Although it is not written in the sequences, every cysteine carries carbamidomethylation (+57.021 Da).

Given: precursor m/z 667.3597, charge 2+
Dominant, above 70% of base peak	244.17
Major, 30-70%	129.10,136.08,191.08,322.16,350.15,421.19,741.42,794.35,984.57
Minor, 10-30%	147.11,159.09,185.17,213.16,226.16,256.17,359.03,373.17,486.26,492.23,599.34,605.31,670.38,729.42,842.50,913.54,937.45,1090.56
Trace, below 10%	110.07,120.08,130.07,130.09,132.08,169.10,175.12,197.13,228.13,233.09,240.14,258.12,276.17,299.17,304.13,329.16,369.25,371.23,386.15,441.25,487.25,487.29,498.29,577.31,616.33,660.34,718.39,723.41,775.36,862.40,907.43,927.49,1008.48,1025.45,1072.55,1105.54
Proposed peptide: YWAAILEKDPK [99%]
Modifications: none; Calculated monoisotopic mass: 1332.7078 Da; Precursor mass error: -2.2 ppm; Share of listed intensity explained: 63%; Cleavages seen: 8 of 10; Source protein: Tetratricopeptide repeat protein (FUT82_09805, A0A0B7GSI5); Neutral mass: 1332.705 Da; Stretches of unproven order: Y1-W2, K8-D9
Peak assignments:
ion	m/z
y2	244.17
y9	984.57
a2	322.16
immonium Y	136.08
b2	350.15
b3	421.19
y1-H2O	129.10
y8	913.54
b9	1090.56
b4	492.23
internal LEKD	486.26
y6	729.42
y1	147.11
internal EKD	373.17
y7	842.50
y2-H2O	226.16
internal AAI	256.17
immonium W	159.09
b5	605.31
y5	616.33
y4	487.29
y1-NH3	130.09
internal AAIL	369.25
internal WAA	329.16
y10-NH3²⁺	577.31
b9-H2O	1072.55
b6	718.39
internal WA	258.12
internal LEK	371.23

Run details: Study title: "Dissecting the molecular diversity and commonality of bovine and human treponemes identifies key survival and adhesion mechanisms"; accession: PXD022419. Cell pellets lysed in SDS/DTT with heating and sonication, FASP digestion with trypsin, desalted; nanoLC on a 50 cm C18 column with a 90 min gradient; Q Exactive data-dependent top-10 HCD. Recorded for this sample: organism: Treponema phagedenis; material: cell pellet. Digestion enzyme: trypsin. Spectra were acquired on Q Exactive.